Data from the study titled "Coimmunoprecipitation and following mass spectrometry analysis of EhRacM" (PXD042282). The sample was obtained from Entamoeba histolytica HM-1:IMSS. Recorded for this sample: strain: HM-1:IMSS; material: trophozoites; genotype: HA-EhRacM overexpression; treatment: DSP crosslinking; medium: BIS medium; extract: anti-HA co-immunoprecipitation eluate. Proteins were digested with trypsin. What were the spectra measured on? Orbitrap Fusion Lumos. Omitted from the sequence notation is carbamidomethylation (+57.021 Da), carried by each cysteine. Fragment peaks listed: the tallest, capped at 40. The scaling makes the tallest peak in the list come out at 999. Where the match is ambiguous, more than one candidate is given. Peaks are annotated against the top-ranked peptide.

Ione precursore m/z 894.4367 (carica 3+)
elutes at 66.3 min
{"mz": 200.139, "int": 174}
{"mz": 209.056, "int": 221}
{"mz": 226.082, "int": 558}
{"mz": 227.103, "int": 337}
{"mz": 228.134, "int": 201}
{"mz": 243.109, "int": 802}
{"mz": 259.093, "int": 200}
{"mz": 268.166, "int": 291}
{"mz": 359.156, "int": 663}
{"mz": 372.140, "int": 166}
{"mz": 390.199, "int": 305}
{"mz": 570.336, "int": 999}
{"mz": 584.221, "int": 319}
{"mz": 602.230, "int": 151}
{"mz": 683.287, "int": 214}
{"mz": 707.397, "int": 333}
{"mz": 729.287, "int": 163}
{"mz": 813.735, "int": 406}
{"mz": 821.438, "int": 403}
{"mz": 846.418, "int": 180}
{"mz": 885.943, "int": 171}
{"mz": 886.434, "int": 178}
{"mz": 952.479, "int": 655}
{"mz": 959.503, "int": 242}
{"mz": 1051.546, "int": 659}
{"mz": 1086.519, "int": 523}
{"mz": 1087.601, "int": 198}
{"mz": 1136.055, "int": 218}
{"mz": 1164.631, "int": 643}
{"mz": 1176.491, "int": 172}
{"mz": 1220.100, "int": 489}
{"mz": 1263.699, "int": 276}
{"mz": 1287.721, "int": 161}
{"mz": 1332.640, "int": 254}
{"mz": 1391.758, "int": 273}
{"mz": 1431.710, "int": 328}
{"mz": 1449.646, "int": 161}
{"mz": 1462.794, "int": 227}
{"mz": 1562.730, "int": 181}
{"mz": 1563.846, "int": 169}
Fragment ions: [(570.34, "y(5)"), (707.40, "y(6) +H"), (821.44, "y(7) +N"), (952.48, "y(8) +M"), (1051.55, "y(9) +V"), (1164.63, "y(10) +I"), (1263.70, "y(11) +V"), (1391.76, "y(12) +Q"), (1462.79, "y(13) +A"), (1563.85, "y(14) +T"), (1086.52, "y(19)²⁺"), (1136.06, "y(20)²⁺ +V"), (1220.10, "y(22)²⁺ +PA"), (813.74, "y(22)³⁺"), (243.11, "b(2) +NQ"), (226.08, "b(2)-NH3"), (200.14, "internal-QV-CO"), (228.13, "internal-QV"), (268.17, "internal-PAV")]
Assignment: NQPAVGCEDFTAQVIVMNHPGQIR, 99%
PTMs: only the fixed ones | Error: +1.2 ppm | Matched intensity: 63% | Neutral mass: 2680.288 Da